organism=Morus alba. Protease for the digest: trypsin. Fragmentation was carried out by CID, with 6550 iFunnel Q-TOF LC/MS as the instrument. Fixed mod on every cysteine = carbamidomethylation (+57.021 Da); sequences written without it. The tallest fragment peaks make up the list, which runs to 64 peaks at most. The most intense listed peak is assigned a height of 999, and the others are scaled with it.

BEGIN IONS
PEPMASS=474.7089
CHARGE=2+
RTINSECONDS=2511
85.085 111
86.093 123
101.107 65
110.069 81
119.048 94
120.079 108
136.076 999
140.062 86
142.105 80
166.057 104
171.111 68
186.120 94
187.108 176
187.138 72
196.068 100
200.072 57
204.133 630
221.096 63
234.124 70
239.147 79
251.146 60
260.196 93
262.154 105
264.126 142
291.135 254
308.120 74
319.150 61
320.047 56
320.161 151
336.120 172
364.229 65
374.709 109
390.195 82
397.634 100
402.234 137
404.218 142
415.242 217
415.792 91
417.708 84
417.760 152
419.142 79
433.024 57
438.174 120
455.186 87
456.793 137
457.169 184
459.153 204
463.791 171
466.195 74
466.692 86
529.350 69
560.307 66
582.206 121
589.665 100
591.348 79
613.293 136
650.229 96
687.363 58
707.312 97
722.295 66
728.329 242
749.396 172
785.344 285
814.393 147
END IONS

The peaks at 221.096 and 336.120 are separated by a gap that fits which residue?
Spacing 115.024 -> aspartate (D), residue mass 115.027.

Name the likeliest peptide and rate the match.
YGDFFDGK - 95%

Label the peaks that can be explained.
ion	m/z
immonium K	101.107
immonium F	120.079
immonium Y	136.076
y_2-NH3	187.108
y_2	204.133
b_2	221.096
a_3	308.120
b_3	336.120
parent-NH3++	466.195
parent-NH3++ 13C	466.692
y_5	613.293
y_6	728.329
y_7	785.344

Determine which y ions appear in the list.
y2, y5, y6 and y7.

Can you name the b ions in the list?
b2 and b3.

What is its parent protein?
Ferredoxin--NADP reductase, chloroplastic (L484_026009, W9R7S9, Morus notabilis), residues 177 to 184.